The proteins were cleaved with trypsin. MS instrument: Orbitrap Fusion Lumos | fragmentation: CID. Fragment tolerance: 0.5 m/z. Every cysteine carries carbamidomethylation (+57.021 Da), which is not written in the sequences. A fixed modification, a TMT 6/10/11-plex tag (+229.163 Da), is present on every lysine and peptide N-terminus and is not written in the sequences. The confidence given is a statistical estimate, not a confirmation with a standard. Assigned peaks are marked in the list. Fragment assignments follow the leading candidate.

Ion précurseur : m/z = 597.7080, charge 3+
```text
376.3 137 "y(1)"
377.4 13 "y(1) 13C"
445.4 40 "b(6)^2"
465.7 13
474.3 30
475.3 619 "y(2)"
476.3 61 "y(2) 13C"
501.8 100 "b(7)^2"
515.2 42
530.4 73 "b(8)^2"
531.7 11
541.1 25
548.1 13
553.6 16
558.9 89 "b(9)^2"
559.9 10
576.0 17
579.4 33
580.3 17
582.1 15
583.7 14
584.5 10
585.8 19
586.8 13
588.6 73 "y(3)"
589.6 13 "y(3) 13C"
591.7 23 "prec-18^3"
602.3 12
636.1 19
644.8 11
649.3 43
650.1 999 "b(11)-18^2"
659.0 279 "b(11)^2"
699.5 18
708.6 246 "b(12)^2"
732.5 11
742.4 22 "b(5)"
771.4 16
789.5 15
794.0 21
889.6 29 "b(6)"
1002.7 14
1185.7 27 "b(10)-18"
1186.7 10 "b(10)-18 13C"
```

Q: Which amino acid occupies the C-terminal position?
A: Lysine (K).

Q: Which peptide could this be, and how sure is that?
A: LTGQIFLGGSIVK (prob. 99%)

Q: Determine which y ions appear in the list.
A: y1, y2 and y3.

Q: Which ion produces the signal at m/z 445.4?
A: m/z 445.4 is assigned as b(6)^2, that is, the first 6 residues (LTGQIF), charge 2+.